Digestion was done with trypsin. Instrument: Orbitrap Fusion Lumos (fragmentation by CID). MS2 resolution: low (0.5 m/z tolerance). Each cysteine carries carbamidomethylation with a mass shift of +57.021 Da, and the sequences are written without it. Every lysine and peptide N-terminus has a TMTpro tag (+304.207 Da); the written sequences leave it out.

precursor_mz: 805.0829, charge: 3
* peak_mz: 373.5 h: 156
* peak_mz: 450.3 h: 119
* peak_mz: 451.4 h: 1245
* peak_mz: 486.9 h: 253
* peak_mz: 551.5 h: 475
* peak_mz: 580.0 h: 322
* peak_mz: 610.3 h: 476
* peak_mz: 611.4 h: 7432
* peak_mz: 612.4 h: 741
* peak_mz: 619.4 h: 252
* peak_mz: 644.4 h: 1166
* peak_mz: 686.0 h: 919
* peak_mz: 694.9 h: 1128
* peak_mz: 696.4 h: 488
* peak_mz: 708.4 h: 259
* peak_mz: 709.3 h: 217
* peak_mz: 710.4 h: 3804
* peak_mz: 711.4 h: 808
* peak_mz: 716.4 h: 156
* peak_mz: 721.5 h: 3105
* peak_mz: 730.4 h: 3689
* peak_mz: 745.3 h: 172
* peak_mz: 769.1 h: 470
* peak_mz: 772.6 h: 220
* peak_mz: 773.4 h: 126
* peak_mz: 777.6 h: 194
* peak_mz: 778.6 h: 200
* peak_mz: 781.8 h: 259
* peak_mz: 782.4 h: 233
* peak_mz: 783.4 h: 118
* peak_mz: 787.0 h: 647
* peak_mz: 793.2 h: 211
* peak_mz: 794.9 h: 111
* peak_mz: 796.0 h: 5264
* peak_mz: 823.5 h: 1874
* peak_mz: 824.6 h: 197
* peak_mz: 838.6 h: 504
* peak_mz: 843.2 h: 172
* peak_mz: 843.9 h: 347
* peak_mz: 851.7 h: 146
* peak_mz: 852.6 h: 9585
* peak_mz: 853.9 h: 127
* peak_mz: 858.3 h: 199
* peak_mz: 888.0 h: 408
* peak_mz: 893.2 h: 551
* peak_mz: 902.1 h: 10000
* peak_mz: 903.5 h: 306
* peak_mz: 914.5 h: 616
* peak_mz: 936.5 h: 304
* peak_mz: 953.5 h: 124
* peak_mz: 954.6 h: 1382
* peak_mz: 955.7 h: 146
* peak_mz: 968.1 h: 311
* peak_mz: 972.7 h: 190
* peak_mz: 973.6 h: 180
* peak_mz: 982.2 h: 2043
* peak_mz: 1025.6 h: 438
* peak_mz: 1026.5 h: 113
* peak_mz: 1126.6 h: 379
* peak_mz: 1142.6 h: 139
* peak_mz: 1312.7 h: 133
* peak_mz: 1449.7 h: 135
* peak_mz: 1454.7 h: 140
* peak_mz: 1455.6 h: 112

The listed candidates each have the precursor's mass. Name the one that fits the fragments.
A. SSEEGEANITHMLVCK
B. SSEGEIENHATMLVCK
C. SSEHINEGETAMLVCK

It is C, SSEHINEGETAMLVCK. b and y ions matched to peaks: 13 for A, 14 for B and 26 for C.

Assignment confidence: 99%
Fragment ions: 451.4 (y1) | 486.9 (b6++) | 551.5 (b7++) | 580.0 (b8++) | 611.4 (y2) | 612.4 (y2 M+1) | 619.4 (y8-H2O++) | 644.4 (b9++) | 686.0 (b10-H2O++) | 694.9 (b10++) | 710.4 (y3) | 711.4 (y3 M+1) | 721.5 (y10++) | 730.4 (b11++) | 778.6 (y11++) | 787.0 (b12-H2O++) | 796.0 (b12++) | 823.5 (y4) | 824.6 (y4 M+1) | 852.6 (b13++) | 902.1 (b14++) | 903.5 (y13++) | 936.5 (y5-H2O) | 954.6 (y5) | 955.7 (y5 M+1) | 968.1 (y14++) | 982.2 (b15++) | 1025.6 (y6) | 1026.5 (y6 M+1) | 1126.6 (y7) | 1312.7 (y9)